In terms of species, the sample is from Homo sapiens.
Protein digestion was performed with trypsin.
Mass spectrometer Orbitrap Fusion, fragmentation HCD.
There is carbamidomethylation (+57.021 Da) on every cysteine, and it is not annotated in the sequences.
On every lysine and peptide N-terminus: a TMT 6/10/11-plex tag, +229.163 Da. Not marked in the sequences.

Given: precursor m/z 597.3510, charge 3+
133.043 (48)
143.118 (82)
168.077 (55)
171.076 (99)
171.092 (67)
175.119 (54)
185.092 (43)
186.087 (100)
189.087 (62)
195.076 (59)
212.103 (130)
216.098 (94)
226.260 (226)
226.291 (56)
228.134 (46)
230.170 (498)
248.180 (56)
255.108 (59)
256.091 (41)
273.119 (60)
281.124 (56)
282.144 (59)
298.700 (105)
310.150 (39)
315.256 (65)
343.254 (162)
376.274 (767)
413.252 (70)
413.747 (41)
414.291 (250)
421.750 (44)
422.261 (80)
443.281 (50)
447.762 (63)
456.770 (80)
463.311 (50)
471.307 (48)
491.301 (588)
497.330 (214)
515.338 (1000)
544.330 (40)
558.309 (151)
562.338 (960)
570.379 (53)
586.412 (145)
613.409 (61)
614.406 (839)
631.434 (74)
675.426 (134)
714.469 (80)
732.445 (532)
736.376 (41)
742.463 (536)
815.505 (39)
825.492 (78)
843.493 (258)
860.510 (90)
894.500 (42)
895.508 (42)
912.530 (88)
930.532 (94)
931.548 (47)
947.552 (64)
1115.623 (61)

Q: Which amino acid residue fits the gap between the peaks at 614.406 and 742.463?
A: Delta = 128.057; match: glutamine (Q) (residue mass 128.059).

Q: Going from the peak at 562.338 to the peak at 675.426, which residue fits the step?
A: The gap equals 113.088 and corresponds to leucine or isoleucine (L/I), which has a residue mass of 113.084.

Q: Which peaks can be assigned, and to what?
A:
- b3+, 515.338
- y3+, 562.338
- b4+, 614.406
- y1+, 376.274
- y2+, 491.301
- b5+, 742.463
- y5+, 732.445
- cleaved tag, 230.170
- b2+, 414.291
- b3-H2O+, 497.330
- b1+, 343.254
- a4+, 586.412
- y4+, 675.426
- QG internal, 186.087
- TS-H2O internal, 171.076
- SQ internal, 216.098
- y6+, 860.510
- b7-H2O+, 912.530
- a5+, 714.469
- a1+, 315.256
- TS internal, 189.087
- b9+, 1115.623
- SQG internal, 273.119
- SQG-H2O internal, 255.108
- VQ internal, 228.134
- y6-H2O++, 421.750
- y3-H2O+, 544.330

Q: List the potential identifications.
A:
  IATVQTSQGLADK (0.99)

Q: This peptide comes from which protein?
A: Multifunctional protein CAD (CAD, P27708), residues 437 to 449.

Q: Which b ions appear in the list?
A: b1, b2, b3, b4, b5 and b9.